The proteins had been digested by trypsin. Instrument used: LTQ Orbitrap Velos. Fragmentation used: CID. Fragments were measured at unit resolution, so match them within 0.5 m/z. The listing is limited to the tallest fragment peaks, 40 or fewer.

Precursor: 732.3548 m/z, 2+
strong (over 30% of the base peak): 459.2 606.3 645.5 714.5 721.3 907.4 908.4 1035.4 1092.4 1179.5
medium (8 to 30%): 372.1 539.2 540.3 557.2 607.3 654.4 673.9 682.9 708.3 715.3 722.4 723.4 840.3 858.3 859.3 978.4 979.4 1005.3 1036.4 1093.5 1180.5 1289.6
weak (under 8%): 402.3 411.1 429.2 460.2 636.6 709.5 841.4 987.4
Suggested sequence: VGQSGGAWDFGNIR (99%)
Mods: none
Error: -0.2 ppm
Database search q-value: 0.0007
Precursor neutral mass: 1462.695 Da
Annotation: 402.3 -> y3, 459.2 -> y4, 606.3 -> y5, 721.3 -> y6, 907.4 -> y7, 978.4 -> y8, 1035.4 -> y9, 1092.4 -> y10, 1179.5 -> y11, 654.4 -> y12++, 682.9 -> y13++, 372.1 -> b4, 429.2 -> b5, 557.2 -> b7, 858.3 -> b9, 1005.3 -> b10, 673.9 -> y13-H2O++, 411.1 -> b5-H2O, 539.2 -> b7-H2O, 540.3 -> b7-NH3, 840.3 -> b9-H2O, 987.4 -> b10-H2O, 1289.6 -> b13 or y12-H2O, 460.2 -> y4 M+1, 607.3 -> y5 M+1, 722.4 -> y6 M+1, 859.3 -> b9 M+1, 908.4 -> y7 M+1, 979.4 -> y8 M+1, 1036.4 -> y9 M+1, 1093.5 -> y10 M+1, 1180.5 -> y11 M+1